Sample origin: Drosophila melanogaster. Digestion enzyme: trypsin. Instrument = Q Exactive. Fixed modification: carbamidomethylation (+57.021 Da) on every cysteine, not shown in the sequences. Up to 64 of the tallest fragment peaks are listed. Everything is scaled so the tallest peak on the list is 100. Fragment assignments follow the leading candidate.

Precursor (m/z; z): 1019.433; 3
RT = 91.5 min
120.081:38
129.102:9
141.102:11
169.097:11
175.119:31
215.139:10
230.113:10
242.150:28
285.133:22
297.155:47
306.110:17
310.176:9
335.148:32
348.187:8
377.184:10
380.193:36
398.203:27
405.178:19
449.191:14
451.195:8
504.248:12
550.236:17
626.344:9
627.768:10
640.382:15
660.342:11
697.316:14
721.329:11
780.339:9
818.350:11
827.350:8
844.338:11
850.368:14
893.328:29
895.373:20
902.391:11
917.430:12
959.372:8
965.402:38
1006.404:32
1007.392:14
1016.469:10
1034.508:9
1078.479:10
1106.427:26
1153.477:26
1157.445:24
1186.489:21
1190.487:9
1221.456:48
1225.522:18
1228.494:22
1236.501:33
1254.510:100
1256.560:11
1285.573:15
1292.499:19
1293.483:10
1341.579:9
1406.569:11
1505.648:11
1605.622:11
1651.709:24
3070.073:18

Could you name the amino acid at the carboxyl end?
Arginine (R).

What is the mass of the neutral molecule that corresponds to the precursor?
Mass (neutral) 3055.277 Da, computed as (m/z − 1.00728) × 3.

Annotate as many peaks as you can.
m/z 175.12: y1+
m/z 335.15: y2+
m/z 449.19: y3+
m/z 550.24: y4+
m/z 697.32: y5+
m/z 844.34: y6+
m/z 959.37: y7+
m/z 1106.43: y8+
m/z 1221.46: y9+
m/z 1292.50: y10+
m/z 285.13: b2+
m/z 893.33: b7+
m/z 1006.40: b8+
m/z 1153.48: b9+
m/z 1254.51: b10+
m/z 627.77: b10++
m/z 1651.71: b14+
m/z 780.34: y6-CH4SO+
m/z 895.37: y7-CH4SO+
m/z 1228.49: y10-CH4SO+
m/z 1341.58: y11-CH4SO+
m/z 1236.50: b10-H2O+
m/z 141.10: internal-PA-CO
m/z 169.10: internal-PA
m/z 215.14: internal-TL
m/z 230.11: internal-QT
m/z 297.16: internal-PAQ
m/z 398.20: internal-TPAQ
m/z 120.08: imm F

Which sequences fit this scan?
#1 HFVDM[+15.9949]SCIFTPAQTLADFDM[+15.9949]FTNCR [90%]

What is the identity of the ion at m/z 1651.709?
Ion b14+ is the peak at m/z 1651.709: the first 14 residues (HFVDMSCIFTPAQT), charge 1+.

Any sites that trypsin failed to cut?
Zero missed sites.